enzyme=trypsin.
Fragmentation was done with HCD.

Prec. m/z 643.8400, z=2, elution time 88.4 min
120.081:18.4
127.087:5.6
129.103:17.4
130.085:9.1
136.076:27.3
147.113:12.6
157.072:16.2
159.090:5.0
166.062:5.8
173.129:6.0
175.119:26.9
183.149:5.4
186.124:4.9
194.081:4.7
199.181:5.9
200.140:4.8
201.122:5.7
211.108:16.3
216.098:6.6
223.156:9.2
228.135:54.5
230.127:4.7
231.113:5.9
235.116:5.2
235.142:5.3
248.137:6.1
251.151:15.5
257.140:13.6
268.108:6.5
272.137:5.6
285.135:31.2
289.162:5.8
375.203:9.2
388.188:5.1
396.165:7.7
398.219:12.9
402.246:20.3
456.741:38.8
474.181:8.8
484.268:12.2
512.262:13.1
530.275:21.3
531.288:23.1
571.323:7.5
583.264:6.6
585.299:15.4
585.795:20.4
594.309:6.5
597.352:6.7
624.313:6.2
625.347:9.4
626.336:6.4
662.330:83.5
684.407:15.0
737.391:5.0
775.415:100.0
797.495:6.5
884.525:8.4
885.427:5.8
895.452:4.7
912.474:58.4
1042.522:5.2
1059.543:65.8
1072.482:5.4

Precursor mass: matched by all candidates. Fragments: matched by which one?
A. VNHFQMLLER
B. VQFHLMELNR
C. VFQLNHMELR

The answer is B. Count the b and y ions that match: 2 for A, 16 for B and 5 for C.

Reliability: high, 99%
Fragment matches:
m/z 120.081: imm F
m/z 175.119: y1+
m/z 200.140: a2+
m/z 211.108: b2-NH3+
m/z 223.156: internal-HL-CO
m/z 228.135: b2+
m/z 251.151: internal-HL
m/z 257.140: internal-FH-CO
m/z 272.137: y2-NH3+
m/z 285.135: internal-FH
m/z 289.162: y2+
m/z 375.203: b3+
m/z 398.219: internal-FHL
m/z 402.246: y3+
m/z 456.741: y7++
m/z 484.268: a4+
m/z 512.262: b4+
m/z 530.275: y8++
m/z 531.288: y4+
m/z 585.299: y9-H2O++
m/z 585.795: y9-NH3++
m/z 594.309: y9++
m/z 597.352: a5+
m/z 625.347: b5+
m/z 662.330: y5+
m/z 775.415: y6+
m/z 885.427: b7+
m/z 895.452: y7-NH3+
m/z 912.474: y7+
m/z 1042.522: y8-NH3+
m/z 1059.543: y8+